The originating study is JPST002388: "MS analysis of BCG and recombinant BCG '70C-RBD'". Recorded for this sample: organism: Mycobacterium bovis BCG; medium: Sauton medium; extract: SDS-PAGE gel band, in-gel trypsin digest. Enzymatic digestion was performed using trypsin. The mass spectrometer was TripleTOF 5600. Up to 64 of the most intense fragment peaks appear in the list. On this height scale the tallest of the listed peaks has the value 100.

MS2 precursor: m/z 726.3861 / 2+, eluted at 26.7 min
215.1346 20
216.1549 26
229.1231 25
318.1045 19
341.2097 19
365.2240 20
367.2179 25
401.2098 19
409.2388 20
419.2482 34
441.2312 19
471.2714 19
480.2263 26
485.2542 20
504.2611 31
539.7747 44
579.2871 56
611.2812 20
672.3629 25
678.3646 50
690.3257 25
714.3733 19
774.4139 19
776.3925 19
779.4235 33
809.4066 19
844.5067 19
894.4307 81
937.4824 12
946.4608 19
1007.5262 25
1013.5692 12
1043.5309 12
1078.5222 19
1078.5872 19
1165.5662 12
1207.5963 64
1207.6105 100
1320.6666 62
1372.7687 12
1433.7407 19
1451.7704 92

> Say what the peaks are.
774.4139	y7+
480.2263	b5+
579.2871	b6+ +V
678.3646	b7+ +V
779.4235	b8+ +T
894.4307	b9+ +D
1007.5262	b10+ +L
504.2611	b10++
1078.5222	b11+ +A
539.7747	b11++
1207.5963	b12+ +E
1320.6666	b13+ +L
1451.7704	precursor+

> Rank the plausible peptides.
HGADVVVTDLAELL
P(correct): 0.99
Alternatives: -

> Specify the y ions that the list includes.
y7.

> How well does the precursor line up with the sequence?
The expected m/z is 726.3907, making the error -6.3 ppm.

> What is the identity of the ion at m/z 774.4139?
The peak at m/z 774.4139 comes from y7+, that is, the last 7 residues (TDLAELL), charge 1+.